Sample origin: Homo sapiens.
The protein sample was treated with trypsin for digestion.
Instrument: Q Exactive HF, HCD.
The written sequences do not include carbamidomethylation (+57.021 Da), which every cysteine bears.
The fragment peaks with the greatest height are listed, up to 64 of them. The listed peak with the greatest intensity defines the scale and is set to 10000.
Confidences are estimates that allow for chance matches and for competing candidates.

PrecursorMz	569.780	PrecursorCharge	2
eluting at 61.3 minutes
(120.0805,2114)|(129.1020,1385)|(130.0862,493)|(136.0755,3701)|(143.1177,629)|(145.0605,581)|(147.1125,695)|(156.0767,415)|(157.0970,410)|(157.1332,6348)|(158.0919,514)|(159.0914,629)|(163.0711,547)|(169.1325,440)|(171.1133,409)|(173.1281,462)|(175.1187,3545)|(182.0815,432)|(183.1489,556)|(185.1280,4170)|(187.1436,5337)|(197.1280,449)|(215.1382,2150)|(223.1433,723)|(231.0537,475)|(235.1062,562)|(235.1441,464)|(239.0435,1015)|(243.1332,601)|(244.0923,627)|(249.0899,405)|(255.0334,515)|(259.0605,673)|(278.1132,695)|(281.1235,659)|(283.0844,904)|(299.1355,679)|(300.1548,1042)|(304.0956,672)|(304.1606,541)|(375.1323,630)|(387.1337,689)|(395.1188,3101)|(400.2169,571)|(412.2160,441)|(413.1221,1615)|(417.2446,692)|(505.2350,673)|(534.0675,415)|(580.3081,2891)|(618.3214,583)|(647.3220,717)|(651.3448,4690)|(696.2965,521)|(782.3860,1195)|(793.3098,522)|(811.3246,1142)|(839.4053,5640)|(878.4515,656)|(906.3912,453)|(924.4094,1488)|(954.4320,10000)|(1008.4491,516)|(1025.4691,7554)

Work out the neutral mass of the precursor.
Applying (m/z − 1.00728) × 2 yields 1137.545 Da.

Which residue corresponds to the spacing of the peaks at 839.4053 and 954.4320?
Observed 115.0267, residue mass 115.0269, matched to aspartate (D).

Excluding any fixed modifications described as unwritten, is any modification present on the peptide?
Negative.

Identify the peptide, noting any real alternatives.
IADSDYLWR
Estimated probability: 0.90

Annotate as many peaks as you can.
* 954.4320 = y7
* 1025.4691 = y8
* 157.1332 = a2
* 839.4053 = y6
* 185.1280 = b2
* 136.0755 = imm Y
* 175.1187 = y1
* 300.1548 = b3
* 159.0914 = imm W
* 1008.4491 = y8-NH3
* 158.0919 = y1-NH3